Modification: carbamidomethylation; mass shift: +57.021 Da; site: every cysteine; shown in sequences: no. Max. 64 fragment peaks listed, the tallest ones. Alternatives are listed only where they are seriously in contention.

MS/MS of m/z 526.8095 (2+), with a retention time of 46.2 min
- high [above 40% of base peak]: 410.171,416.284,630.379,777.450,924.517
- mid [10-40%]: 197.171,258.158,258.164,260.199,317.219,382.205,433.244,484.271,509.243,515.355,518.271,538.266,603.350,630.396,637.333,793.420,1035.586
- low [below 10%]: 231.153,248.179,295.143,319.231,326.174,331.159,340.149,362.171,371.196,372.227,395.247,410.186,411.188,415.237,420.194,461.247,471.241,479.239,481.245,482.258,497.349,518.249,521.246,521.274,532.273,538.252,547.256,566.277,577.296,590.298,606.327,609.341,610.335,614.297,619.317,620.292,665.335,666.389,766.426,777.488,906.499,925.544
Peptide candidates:
1. KFFDVVGLK	99%
PTMs: none
Chemical formula: C52H81N11O12
Error: -2.1 ppm
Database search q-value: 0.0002
Order not shown by the fragments: none
Assignments: 260.199 is y2 +LK | 317.219 is y3 +G | 416.284 is y4 +V | 515.355 is y5 +V | 630.379 is y6 +D | 777.450 is y7 +F | 924.517 is y8 +F | 538.266 is b4 | 637.333 is b5 +V | 793.420 is b7 +VG | 906.499 is b8 +L | 258.158 is b2-H2O | 521.246 is b4-NH3 | 619.317 is b5-H2O | 248.179 is a2 | 395.247 is a3 | 609.341 is a5 | 295.143 is FF internal | 362.171 is FDV internal | 410.171 is FFD internal

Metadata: Experimental condition: extract: PBS wash with protease inhibitors. Proteins were digested with trypsin. MS used: timsTOF Pro.